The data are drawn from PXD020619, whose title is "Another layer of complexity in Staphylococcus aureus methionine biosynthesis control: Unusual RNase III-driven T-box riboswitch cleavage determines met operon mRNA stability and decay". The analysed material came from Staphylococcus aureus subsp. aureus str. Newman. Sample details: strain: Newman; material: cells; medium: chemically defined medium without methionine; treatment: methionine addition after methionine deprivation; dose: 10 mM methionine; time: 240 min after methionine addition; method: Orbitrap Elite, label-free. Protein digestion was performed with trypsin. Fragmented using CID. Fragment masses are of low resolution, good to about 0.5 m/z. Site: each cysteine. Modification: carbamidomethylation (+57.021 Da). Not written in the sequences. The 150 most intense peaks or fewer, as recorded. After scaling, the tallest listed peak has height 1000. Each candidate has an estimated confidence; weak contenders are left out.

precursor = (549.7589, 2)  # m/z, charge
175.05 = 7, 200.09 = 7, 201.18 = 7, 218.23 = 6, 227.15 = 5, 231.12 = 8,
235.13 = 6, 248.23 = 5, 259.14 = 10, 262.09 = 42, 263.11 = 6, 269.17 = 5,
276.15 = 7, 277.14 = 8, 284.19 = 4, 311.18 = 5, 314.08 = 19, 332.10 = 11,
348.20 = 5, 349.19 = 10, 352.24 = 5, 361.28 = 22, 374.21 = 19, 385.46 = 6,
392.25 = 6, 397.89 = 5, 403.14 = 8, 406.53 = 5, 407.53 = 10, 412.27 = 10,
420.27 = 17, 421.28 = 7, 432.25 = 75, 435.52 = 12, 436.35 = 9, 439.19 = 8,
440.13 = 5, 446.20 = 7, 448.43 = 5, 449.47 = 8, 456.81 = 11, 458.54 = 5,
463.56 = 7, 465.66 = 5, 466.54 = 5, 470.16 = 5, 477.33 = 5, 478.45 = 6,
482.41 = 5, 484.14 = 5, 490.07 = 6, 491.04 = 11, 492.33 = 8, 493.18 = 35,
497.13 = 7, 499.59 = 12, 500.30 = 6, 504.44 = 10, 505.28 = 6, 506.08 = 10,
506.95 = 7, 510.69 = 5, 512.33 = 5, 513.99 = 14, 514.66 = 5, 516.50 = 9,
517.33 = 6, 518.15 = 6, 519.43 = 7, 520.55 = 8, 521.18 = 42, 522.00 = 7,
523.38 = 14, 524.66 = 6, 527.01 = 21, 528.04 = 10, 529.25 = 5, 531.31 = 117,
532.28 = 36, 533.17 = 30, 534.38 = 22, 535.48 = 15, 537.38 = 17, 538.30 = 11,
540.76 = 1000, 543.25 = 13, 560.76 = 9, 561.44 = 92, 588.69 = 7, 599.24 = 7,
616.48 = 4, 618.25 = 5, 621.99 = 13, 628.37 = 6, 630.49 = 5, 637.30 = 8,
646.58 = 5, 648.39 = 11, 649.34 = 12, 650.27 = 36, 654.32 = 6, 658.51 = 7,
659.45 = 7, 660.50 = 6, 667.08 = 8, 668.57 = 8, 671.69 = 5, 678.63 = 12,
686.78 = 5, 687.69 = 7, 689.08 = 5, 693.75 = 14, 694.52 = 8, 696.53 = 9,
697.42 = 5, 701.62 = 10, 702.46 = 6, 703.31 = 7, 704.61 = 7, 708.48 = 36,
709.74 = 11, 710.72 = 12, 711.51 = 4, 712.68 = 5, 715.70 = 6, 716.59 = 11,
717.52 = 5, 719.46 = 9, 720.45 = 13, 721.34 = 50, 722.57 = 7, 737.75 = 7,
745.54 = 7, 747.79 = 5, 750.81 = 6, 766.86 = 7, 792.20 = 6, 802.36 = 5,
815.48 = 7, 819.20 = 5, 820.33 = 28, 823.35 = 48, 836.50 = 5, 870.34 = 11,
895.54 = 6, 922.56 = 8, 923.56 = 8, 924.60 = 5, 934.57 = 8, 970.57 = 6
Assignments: 262.09 is y2; 361.28 is y3; 432.25 is y4; 521.18 is b4-NH3; 522.00 is b4-NH3 iso1; 540.76 is precursor-H2O²⁺; 561.44 is y5; 650.27 is b5-NH3; 708.48 is y6; 721.34 is b6-NH3; 820.33 is b7-NH3; 823.35 is y7
Shortlist: {"QFDFEAVDK": "high, 99%"}
Modifications: none
Elemental formula: C50H71N11O17
Theoretical neutral mass: 1097.5029 Da
Matched intensity: 54%
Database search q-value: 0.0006
Organism: Staphylococcus aureus
Measured neutral mass: 1097.503 Da